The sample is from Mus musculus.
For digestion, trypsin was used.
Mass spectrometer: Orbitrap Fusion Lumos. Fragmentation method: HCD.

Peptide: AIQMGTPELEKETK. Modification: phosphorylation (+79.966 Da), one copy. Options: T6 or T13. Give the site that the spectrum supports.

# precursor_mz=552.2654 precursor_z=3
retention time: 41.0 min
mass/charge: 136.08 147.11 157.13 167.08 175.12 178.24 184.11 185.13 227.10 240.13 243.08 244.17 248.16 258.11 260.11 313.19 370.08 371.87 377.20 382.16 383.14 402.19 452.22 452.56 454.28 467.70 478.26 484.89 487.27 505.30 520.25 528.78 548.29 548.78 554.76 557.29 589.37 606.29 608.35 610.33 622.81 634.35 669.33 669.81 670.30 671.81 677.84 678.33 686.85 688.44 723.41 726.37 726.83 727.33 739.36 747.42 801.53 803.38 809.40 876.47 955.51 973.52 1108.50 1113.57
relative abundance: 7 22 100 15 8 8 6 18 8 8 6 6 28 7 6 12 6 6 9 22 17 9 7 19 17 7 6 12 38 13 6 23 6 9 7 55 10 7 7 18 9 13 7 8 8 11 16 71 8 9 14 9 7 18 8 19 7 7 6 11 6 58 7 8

y2 at 248.16, y8++ at 487.27 and y8 at 973.52 can be matched with the modification on T6, but not with it on T13. Site = T6; peptide = AIQMGT(ph)PELEKETK.

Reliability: almost certain, 99%
Ions assigned: 147.11 [y1], 248.16 [y2], 377.20 [y3], 505.30 [y4], 634.35 [y5], 747.42 [y6], 876.47 [y7], 973.52 [y8], 487.27 [y8++], 606.29 [y10++], 671.81 [y11++], 185.13 [b2], 313.19 [b3], 955.51 [y8-H2O], 478.26 [y8-H2O++], 528.78 [y9-H3PO4++], 1113.57 [y10-H3PO4], 557.29 [y10-H3PO4++], 622.81 [y11-H3PO4++], 686.85 [y12-H3PO4++], 726.83 [y12-H2O++], 727.33 [y12-NH3++], 157.13 [a2], 227.10 [internal PE], 260.11 [internal QM], 370.08 [internal MGT(ph)], 726.37 [internal PELEKE]